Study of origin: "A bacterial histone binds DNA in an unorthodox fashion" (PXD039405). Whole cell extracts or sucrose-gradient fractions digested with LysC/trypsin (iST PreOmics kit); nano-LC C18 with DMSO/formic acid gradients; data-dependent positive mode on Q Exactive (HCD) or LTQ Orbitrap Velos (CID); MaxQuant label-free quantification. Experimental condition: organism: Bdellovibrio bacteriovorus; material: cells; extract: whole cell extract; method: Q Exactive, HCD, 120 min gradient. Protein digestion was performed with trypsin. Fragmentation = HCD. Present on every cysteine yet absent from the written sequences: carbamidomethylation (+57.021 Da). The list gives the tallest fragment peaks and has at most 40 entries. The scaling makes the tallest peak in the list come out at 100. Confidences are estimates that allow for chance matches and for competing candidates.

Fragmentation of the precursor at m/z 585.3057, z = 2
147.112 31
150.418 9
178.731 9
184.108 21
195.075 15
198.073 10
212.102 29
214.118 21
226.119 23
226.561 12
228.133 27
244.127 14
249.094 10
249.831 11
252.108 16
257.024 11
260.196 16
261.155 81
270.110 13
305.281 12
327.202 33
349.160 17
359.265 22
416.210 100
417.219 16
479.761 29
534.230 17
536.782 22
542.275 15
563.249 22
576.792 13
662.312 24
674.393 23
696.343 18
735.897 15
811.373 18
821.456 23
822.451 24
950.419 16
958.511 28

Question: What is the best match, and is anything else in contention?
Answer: {"PNHFTVNVNK": "99%"}

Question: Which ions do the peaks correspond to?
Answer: y(2) 261.16; y(1) 147.11; y(8)++ 479.76; b(2) 212.10; y(8) 958.51; y(7) 821.46; y(6) 674.39; y(9)++ 536.78; int(VN) 214.12; a(2) 184.11; b(6) 696.34; b(3) 349.16; int(NH) 252.11; b(2)-NH3 195.08; y(2)-NH3 244.13; p-NH3++ 576.79